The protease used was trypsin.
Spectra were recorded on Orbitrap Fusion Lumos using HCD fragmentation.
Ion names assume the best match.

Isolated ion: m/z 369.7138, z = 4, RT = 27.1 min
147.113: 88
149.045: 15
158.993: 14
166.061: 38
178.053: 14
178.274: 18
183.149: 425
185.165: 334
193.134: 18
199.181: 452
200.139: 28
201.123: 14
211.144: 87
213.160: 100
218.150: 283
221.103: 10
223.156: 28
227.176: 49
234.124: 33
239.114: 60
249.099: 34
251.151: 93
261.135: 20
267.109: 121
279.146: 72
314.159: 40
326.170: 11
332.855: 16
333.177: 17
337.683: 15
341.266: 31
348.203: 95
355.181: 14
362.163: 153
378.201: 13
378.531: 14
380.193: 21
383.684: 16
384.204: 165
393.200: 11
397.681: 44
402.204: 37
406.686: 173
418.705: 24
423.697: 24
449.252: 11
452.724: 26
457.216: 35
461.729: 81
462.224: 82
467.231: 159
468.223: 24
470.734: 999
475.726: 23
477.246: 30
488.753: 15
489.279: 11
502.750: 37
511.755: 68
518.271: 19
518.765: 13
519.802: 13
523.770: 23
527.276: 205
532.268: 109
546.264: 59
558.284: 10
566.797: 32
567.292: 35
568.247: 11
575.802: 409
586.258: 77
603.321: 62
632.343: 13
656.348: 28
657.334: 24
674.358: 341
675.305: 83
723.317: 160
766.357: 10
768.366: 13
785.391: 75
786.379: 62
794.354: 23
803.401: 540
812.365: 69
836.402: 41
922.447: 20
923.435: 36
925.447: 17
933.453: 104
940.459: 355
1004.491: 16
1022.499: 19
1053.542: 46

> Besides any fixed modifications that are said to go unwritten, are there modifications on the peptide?
No modifications to list.

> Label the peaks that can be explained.
m/z 147.113: y1
m/z 218.150: y2
m/z 333.177: y3
m/z 489.279: y4
m/z 603.321: y5
m/z 674.358: y6
m/z 337.683: y6^2
m/z 803.401: y7
m/z 402.204: y7^2
m/z 940.459: y8
m/z 470.734: y8^2
m/z 314.159: y8^3
m/z 1053.542: y9
m/z 527.276: y9^2
m/z 575.802: y10^2
m/z 384.204: y10^3
m/z 632.343: y11^2
m/z 213.160: b2
m/z 200.139: y2-H2O
m/z 201.123: y2-NH3
m/z 656.348: y6-H2O
m/z 657.334: y6-NH3
m/z 785.391: y7-H2O
m/z 786.379: y7-NH3
m/z 393.200: y7-H2O^2
m/z 922.447: y8-H2O
m/z 923.435: y8-NH3
m/z 461.729: y8-H2O^2
m/z 462.224: y8-NH3^2
m/z 518.271: y9-H2O^2
m/z 518.765: y9-NH3^2
m/z 566.797: y10-H2O^2
m/z 567.292: y10-NH3^2
m/z 185.165: a2
m/z 183.149: int IP-CO
m/z 199.181: int LI-CO
m/z 211.144: int IP
m/z 223.156: int IH-CO
m/z 227.176: int LI
m/z 239.114: int HE-CO
m/z 249.099: int HE-H2O
m/z 251.151: int IH
m/z 267.109: int HE
m/z 348.203: int PIH
m/z 380.193: int IHE
m/z 457.216: int ANRD
m/z 477.246: int PIHE

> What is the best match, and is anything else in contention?
VLIPIHEANRDAK [99%]

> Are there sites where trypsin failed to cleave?
1, namely after R10.

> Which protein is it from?
Dedicator of cytokinesis protein 7 (DOCK7, Q96N67, Homo sapiens), residues 1800 to 1812 (shared; other genes: 1).

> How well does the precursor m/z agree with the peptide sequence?
Error in ppm: +0.3 (calculated m/z 369.7137).

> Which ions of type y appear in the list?
y1, y2, y3, y4, y5, y6, y7, y8, y9, y10 and y11.